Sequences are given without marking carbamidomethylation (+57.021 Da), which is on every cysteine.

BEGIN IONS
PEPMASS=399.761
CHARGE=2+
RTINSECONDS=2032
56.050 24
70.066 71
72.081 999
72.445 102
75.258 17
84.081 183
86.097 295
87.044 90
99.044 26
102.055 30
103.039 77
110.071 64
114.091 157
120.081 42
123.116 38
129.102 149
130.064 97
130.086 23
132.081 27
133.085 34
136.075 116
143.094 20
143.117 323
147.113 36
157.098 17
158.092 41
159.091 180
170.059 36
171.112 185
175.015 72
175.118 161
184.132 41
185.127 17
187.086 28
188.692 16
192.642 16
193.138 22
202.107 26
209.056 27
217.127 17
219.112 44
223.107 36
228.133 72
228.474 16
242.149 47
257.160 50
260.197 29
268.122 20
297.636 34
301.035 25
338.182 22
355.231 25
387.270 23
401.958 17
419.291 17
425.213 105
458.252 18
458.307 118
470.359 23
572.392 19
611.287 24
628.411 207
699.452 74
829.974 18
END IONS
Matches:
* VAGIAIVR 0.99
Modified residues: none | Elemental formula: C36H67N11O9 | Monoisotopic mass: 797.5123 Da | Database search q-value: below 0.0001 | From protein: Putative N-acetyltransferase (NITMOv2_0525, A0A0K2G7M0) | Residues: 59-66 | Neutral mass: 797.507 Da | Residues the ladder does not order: I6-V7
Fragment assignments: 72.081 immonium V | 86.097 immonium L/I | 143.117 a2 | 158.092 y1-NH3 | 171.112 b2 | 175.118 y1 | 185.127 internal IA | 228.133 b3 | 242.149 internal AGI | 257.160 y2-NH3 | 355.231 internal GIAI | 387.270 y3 | 458.307 y4 | 628.411 y6 | 699.452 y7

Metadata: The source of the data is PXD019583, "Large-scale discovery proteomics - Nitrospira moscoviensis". Sample from Nitrospira moscoviensis. Experimental condition: run type: fraction series; strain: M-1; genome: NZ_CP011801.1; material: cells; medium: NOB mineral salts medium with nitrite; setting: membrane bioreactor, steady state; extract: soluble protein fraction, high pH reversed-phase fractionated; fraction: high pH fraction 8. Digestion enzyme: trypsin. The data come from Q Exactive.